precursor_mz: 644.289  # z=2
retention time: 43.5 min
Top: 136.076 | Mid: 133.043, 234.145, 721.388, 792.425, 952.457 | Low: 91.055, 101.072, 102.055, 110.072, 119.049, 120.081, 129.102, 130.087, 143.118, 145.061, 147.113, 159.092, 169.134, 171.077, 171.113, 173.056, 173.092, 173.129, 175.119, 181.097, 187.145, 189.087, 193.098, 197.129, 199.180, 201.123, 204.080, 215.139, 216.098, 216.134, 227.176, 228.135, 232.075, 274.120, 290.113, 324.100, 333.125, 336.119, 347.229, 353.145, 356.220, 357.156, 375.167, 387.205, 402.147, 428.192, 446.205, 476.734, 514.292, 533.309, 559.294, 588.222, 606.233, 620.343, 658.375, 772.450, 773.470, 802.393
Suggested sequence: DGYC[Carbamidomethyl]ATSWISK
Estimated probability: 99%
Could also be: none in contention
Elemental formula: C56H82N14O19S
Theoretical neutral mass: 1286.5601 Da
Matched intensity: 75%
Backbone bonds with an ion: 9 of 10
Observed mass: 1286.563 Da
Residues the ladder does not order: D1-G2
Explained peaks: 136.076 (Y immonium), 234.145 (y2), 792.425 (y7), 952.457 (y8), 133.043 (C(cam) immonium), 721.388 (y6), 129.102 (y1-H2O), 159.092 (W immonium), 347.229 (y3), 147.113 (y1), 336.119 (b3), 620.343 (y5), 173.056 (b2), 204.080 (int C[Carbamidomethyl]A-CO), 130.087 (y1-NH3), 533.309 (y4), 274.120 (int SW), 232.075 (int C[Carbamidomethyl]A), 357.156 (int TSW-H2O), 375.167 (int TSW), 333.125 (int C[Carbamidomethyl]AT), 216.134 (y2-H2O), 324.100 (int YC[Carbamidomethyl]), 173.092 (int AT), 201.123 (int IS), 173.129 (int IS-CO), 446.205 (int ATSW), 476.734 (y8²⁺), 145.061 (a2), 189.087 (int TS), 387.205 (int SWI), 171.077 (int TS-H2O)

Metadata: The digestion used trypsin. The fragments were produced by HCD.